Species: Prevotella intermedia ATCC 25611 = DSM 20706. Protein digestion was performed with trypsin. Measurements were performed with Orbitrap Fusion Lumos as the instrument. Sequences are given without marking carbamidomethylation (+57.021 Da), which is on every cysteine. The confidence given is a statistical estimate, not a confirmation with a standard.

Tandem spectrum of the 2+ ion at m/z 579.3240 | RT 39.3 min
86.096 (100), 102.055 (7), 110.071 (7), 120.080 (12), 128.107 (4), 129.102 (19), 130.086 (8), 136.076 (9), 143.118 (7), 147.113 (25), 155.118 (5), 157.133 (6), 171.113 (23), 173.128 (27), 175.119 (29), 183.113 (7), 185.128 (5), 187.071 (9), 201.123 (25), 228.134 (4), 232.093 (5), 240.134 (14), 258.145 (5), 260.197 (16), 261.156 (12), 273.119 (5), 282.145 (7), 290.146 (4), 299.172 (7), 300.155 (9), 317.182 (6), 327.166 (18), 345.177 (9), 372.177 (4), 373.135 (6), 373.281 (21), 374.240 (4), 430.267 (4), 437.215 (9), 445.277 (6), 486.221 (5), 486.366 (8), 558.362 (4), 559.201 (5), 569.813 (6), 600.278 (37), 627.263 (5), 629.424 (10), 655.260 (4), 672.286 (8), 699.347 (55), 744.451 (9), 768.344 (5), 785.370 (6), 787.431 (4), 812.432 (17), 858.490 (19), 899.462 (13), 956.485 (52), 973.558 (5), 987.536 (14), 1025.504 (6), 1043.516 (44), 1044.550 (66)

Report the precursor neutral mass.
The calculation (m/z − 1.00728) × 2 returns 1156.633 Da.

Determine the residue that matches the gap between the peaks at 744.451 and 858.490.
Taking the difference yields 114.039, in agreement with asparagine (N), residue mass 114.043.

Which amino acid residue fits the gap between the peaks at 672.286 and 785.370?
The peaks are 113.084 apart, matching leucine or isoleucine (L/I) with residue mass 113.084.

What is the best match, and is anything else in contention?
IGENDE(me)ILLK
How sure: 90%

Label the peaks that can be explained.
  147.113 y1
  260.197 y2
  373.281 y3
  486.366 y4
  629.424 y5
  744.451 y6
  858.490 y7
  987.536 y8
  1044.550 y9
  171.113 b2
  300.155 b3
  672.286 b6
  785.370 b7
  129.102 y1-18
  130.086 y1-17
  282.145 b3-18
  655.260 b6-17
  768.344 b7-17
  143.118 a2
  372.177 int DE(me)I
  373.135 int NDE(me)
  486.221 int NDE(me)I
  86.096 immonium L/I
  102.055 immonium E

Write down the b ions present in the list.
b2, b3, b6 and b7.

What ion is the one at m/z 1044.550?
m/z 1044.550 is assigned as y9, that is, the last 9 residues (GENDEILLK), charge 1+.

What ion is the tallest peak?
m/z: 86.096 | Ion: immonium L/I | Description: the immonium ion of leucine or isoleucine